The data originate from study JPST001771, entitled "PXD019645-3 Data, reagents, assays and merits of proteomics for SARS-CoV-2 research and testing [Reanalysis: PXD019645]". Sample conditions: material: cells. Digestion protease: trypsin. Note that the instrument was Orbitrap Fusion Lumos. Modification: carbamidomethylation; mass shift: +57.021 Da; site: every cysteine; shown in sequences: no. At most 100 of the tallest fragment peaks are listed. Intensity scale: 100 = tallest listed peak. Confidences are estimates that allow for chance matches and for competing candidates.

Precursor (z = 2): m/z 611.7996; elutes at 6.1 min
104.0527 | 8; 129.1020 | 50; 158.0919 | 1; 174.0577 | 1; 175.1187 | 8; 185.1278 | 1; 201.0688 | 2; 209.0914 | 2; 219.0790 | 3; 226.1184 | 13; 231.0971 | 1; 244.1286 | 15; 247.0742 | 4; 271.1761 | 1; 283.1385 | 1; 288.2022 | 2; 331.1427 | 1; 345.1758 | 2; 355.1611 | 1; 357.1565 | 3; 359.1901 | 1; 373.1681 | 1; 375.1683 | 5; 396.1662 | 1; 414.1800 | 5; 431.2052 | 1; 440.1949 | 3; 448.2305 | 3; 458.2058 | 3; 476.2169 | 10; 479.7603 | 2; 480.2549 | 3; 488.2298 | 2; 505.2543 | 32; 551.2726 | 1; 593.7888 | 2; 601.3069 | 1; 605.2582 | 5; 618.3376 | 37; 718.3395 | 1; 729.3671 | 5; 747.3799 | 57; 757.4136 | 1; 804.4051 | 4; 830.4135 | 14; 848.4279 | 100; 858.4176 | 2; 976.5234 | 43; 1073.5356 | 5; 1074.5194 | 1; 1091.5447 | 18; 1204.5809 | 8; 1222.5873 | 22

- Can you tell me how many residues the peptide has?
  Peptide length = 10 residues.

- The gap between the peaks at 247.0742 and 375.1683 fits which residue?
  The gap is 128.0941, which matches lysine (K), residue mass 128.0950.

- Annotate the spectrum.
  175.1187 -> y1 +R; 288.2022 -> y2 +L; 448.2305 -> y3 +C; 505.2543 -> y4 +G; 618.3376 -> y5 +L; 747.3799 -> y6 +E; 848.4279 -> y7 +T; 976.5234 -> y8 +K; 1091.5447 -> y9 +D; 247.0742 -> b2 +MD; 375.1683 -> b3 +K; 476.2169 -> b4 +T; 605.2582 -> b5 +E; 718.3395 -> b6 +L; 158.0919 -> y1-NH3; 271.1761 -> y2-NH3; 431.2052 -> y3-NH3; 488.2298 -> y4-NH3; 601.3069 -> y5-NH3; 729.3671 -> y6-H2O; 830.4135 -> y7-H2O; 479.7603 -> y8-H2O^2; 480.2549 -> y8-NH3^2; 1073.5356 -> y9-H2O; 1074.5194 -> y9-NH3; 357.1565 -> b3-H2O; 458.2058 -> b4-H2O; 219.0790 -> a2; 1222.5873 -> p; 231.0971 -> TE internal; 244.1286 -> DK internal; 331.1427 -> LGC internal; 345.1758 -> DKT internal; 359.1901 -> KTE internal; 104.0527 -> immonium M

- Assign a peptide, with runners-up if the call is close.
  MDKTELGCLR (very strong, 99%)

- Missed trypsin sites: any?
  Yes: after K3 (1 in all).

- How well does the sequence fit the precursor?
  The calculated m/z is 611.7996, so the error is +0.1 ppm.

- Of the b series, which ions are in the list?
  b2, b3, b4, b5 and b6.